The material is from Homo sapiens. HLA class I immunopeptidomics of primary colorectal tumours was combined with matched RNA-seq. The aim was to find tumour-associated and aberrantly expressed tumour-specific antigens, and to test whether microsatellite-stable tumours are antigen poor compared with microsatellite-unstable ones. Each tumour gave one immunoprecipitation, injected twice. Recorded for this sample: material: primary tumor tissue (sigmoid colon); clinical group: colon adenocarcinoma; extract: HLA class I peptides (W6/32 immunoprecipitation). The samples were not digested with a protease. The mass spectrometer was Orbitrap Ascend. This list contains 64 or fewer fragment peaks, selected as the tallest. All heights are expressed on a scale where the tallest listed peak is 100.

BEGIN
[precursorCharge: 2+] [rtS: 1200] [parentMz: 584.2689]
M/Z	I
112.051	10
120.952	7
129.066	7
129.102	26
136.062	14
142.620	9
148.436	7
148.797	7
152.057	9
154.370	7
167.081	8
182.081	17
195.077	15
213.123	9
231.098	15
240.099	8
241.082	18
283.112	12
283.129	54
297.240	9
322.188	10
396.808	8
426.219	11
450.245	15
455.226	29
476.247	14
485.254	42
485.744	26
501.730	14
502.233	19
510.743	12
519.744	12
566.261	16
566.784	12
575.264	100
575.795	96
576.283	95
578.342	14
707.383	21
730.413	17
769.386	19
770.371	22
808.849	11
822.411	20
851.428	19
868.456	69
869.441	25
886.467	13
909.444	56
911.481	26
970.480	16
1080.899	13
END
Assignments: 322.19 = y2; 450.25 = y3; 578.34 = y4; 707.38 = y5; 822.41 = y6; 909.44 = y7; 455.23 = y7++; 519.74 = y8++; 501.73 = b8++; 510.74 = y8-H2O++; 241.08 = b2-H2O; 231.10 = a2; 575.26 = p-H2O++
Proposed peptide: EESDEKQRF [99%]
Modified residues: none; Calculated mass: 1166.5204 Da; Error: +2.5 ppm; Backbone bonds with an ion: 8 of 8; Source protein: Zinc finger protein 40 (HIVEP1, P15822); Location: 2160-2168; Organism: Homo sapiens; Neutral mass: 1166.523 Da; Stretches of unproven order: none